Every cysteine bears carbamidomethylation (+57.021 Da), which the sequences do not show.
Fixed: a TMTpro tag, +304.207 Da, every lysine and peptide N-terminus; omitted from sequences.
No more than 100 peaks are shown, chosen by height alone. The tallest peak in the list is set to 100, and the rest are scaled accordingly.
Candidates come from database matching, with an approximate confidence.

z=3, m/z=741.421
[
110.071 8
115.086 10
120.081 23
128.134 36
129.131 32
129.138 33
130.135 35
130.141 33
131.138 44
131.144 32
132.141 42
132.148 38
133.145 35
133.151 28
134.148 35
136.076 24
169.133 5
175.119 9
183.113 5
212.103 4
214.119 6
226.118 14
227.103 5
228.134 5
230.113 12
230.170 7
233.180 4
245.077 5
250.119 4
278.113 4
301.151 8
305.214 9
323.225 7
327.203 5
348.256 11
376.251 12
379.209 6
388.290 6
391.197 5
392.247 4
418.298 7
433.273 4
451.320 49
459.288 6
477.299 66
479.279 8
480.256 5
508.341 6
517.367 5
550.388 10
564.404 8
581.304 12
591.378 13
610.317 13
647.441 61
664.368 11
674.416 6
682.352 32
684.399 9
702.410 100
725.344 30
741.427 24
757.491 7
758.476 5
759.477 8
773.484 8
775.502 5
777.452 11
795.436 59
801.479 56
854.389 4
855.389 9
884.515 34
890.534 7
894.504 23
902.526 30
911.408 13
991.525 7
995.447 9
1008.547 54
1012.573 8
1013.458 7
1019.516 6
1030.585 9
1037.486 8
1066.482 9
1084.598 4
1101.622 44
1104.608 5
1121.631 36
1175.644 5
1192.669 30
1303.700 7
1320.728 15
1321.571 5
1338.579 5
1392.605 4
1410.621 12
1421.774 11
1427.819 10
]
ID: ATPQVTQALNVLTTTFGR
Confidence in the match: 99%
Modifications: only the fixed ones
Elemental formula: C92[13C]7H165N25[15N]2O30
Bond coverage: 15 of 17
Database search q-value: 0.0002
Measured neutral mass: 2221.241 Da
Order not fixed by the main ion series: P3-Q4, F16-G17
Peak labels: 175.119 is y1+ | 379.209 is y3+ | 480.256 is y4+ | 581.304 is y5+ | 682.352 is y6+ | 795.436 is y7+ | 894.504 is y8+ | 1008.547 is y9+ | 1121.631 is y10+ | 1192.669 is y11+ | 1320.728 is y12+ | 1421.774 is y13+ | 376.251 is b1+ | 477.299 is b2+ | 702.410 is b4+ | 801.479 is b5+ | 902.526 is b6+ | 1030.585 is b7+ | 1101.622 is b8+ | 1427.819 is b11+ | 991.525 is y9-NH3+ | 1104.608 is y10-NH3+ | 1175.644 is y11-NH3+ | 1303.700 is y12-NH3+ | 459.288 is b2-H2O+ | 684.399 is b4-H2O+ | 884.515 is b6-H2O+ | 1012.573 is b7-H2O+ | 1084.598 is b8-NH3+ | 348.256 is a1+ | 674.416 is a4+ | 773.484 is a5+ | 212.103 is int(TQ-H2O) | 214.119 is int(NV) | 226.118 is int(PQ) | 228.134 is int(QV) | 230.113 is int(TQ) | 301.151 is int(TQA) | 327.203 is int(LNV) | 120.081 is immonium F | 305.214 is cleaved tag | 128.134 is tag reporter | 129.131 is tag reporter | 129.138 is tag reporter | 130.135 is tag reporter | 130.141 is tag reporter | 131.138 is tag reporter | 131.144 is tag reporter | 132.141 is tag reporter | 132.148 is tag reporter | 133.145 is tag reporter | 133.151 is tag reporter | 134.148 is tag reporter

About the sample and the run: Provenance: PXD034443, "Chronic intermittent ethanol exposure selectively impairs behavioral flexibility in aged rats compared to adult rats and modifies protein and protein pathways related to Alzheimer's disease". Sampled organism(s): Rattus norvegicus. Sample details: material: hippocampus; time: aged (70 weeks old at start); tmt mix: ethanol gavage and water gavage rats; fraction: 21. The protease used was trypsin. MS instrument: Q Exactive HF.